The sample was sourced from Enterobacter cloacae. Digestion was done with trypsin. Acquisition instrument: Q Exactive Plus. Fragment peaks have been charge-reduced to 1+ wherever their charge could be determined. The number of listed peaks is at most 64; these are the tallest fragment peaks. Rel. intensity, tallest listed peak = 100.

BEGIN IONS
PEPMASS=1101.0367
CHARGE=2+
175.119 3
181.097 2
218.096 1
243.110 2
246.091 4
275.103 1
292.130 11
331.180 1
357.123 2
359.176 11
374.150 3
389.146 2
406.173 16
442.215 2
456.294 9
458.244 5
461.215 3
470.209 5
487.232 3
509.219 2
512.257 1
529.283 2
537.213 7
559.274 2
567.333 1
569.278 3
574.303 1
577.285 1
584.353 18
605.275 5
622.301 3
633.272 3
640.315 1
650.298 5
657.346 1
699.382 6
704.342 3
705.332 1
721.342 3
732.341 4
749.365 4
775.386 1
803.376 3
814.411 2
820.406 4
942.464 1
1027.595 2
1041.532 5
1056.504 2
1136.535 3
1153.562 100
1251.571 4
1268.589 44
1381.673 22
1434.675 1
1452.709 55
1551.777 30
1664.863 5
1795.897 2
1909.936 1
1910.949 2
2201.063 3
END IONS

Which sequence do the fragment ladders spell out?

The precursor sits at m/z 1101.0367 with charge 2+, so the neutral mass is 2200.059 Da.

We read the y series from the C-terminus, starting from water plus a proton (19.018):
y1 175.119: +156.101 = R
y ion 456.294: +281.175 = a stretch of undetermined residues
y ion 584.353: +128.059 = Q
y ion 699.382: +115.029 = D
y ion 814.411: +115.029 = D
y ion 942.464: +128.053 = Q
y ion 1056.504: +114.040 = N
y ion 1153.562: +97.058 = P
y ion 1268.589: +115.027 = D
y ion 1381.673: +113.084 = L/I
y ion 1452.709: +71.036 = A
y ion 1551.777: +99.068 = V
y ion 1664.863: +113.086 = L/I
y ion 1795.897: +131.034 = M
y ion 1909.936: +114.039 = N
MH+ minus the last y ion: 291.13 = a mass that would fit Q + Y

Here is the b series, read from the N-terminus and starting from a proton (1.007):
b2 292.130: +291.123 = a mass that would fit Q + Y
b3 406.173: +114.043 = N
b4 537.213: +131.040 = M
b5 650.298: +113.085 = L/I
b6 749.365: +99.067 = V
b7 820.406: +71.041 = A

Combined: <gap 291.123>NMLVALDPNQDDQ<gap 281.175>R. These steps give only the mass of each gap. Mass does not tell L from I, so L stands for either.

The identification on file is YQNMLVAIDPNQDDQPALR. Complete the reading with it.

YQ weighs 291.122, for the gap of 291.123.
PAL weighs 281.174, for the gap of 281.175.
Calculated mass 2200.058 Da; observed 2200.059 Da.

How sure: very high
Ions assigned:
m/z 175.12: y1
m/z 218.10: internal NM-CO
m/z 243.11: internal QN
m/z 246.09: internal NM
m/z 275.10: b2-NH3
m/z 292.13: b2
m/z 359.18: internal NML
m/z 374.15: internal QNM
m/z 389.15: b3-NH3
m/z 406.17: b3
m/z 456.29: y4
m/z 458.24: internal NMLV
m/z 487.23: internal QNML
m/z 509.22: a4
m/z 537.21: b4
m/z 577.29: y10++
m/z 584.35: y5
m/z 622.30: a5
m/z 633.27: b5-NH3
m/z 650.30: b5
m/z 699.38: y6
m/z 732.34: b6-NH3
m/z 749.37: b6
m/z 803.38: b7-NH3
m/z 814.41: y7
m/z 820.41: b7
m/z 942.46: y8
m/z 1056.50: y9
m/z 1136.54: y10-NH3
m/z 1153.56: y10
m/z 1251.57: y11-NH3
m/z 1268.59: y11
m/z 1381.67: y12
m/z 1452.71: y13
m/z 1551.78: y14
m/z 1664.86: y15
m/z 1795.90: y16
m/z 1909.94: y17
m/z 1910.95: y17 13C
m/z 2201.06: prec